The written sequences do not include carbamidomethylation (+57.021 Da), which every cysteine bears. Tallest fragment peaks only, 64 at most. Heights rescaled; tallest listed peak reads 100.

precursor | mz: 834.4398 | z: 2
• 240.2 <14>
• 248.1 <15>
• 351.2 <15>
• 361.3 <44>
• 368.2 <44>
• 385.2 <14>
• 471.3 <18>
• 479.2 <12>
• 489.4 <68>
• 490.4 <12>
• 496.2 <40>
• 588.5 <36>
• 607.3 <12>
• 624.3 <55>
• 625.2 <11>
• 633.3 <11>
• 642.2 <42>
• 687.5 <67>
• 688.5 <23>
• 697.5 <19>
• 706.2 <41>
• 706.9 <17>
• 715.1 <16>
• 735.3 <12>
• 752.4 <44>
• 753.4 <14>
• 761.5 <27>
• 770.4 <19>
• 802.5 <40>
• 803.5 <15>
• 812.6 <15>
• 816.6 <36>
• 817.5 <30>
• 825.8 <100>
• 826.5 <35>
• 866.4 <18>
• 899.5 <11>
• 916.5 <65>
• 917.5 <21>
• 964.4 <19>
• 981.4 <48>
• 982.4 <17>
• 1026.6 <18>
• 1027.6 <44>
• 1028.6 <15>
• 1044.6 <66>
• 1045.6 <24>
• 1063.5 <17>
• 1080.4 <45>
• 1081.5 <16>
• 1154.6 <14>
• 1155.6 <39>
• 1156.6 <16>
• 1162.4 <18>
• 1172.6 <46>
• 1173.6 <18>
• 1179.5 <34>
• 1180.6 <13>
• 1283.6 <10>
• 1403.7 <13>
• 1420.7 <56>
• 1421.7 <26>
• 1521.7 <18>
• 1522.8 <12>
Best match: (-17.03)-QQQQQQNDVVKLTK 0.99
Molecular formula: C70H118N22O25
Theoretical neutral mass: 1666.8638 Da
Precursor error: +0.7 ppm
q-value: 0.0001
Precursor neutral mass: 1666.865 Da
Order not shown by the fragments: Q1-Q2
Ions assigned:
* 825.8 = precursor-18^2
* 489.4 = y4
* 687.5 = y6
* 1044.6 = y9
* 916.5 = y8
* 1420.7 = b12
* 624.3 = b5
* 981.4 = b8
* 1172.6 = y10
* 1080.4 = b9
* 752.4 = b6
* 361.3 = y3
* 368.2 = b3
* 802.5 = y7
* 496.2 = b4
* 588.5 = y5
* 1179.5 = b10
* 761.5 = b13^2
* 1421.7 = b12 iso1
* 1045.6 = y9 iso1
* 688.5 = y6 iso1
* 917.5 = y8 iso1
* 964.4 = b8-17
* 1521.7 = b13
* 1026.6 = y9-18
* 471.3 = y4-18
* 1173.6 = y10 iso1
* 866.4 = b7
* 1162.4 = b10-17
* 1063.5 = b9-17
* 982.4 = b8 iso1
* 715.1 = y12^2
* 1081.5 = b9 iso1
* 248.1 = y2
* 803.5 = y7 iso1
* 351.2 = b3-17
* 753.4 = b6 iso1
* 240.2 = b2
* 1154.6 = y10-18
* 1403.7 = b12-17
* 1180.6 = b10 iso1
* 479.2 = b4-17
* 735.3 = b6-17
* 1522.8 = b13 iso1
* 607.3 = b5-17
* 490.4 = y4 iso1
* 625.2 = b5 iso1
* 899.5 = y8-17
* 1283.6 = y11-17

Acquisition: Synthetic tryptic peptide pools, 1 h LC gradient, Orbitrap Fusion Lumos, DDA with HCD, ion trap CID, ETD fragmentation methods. Conditions of this sample: run type: standard; material: synthetic tryptic peptide pool. Precursors were fragmented using CID. Fragments were measured at unit resolution, so match them within 0.5 m/z. Material: synthetic peptides.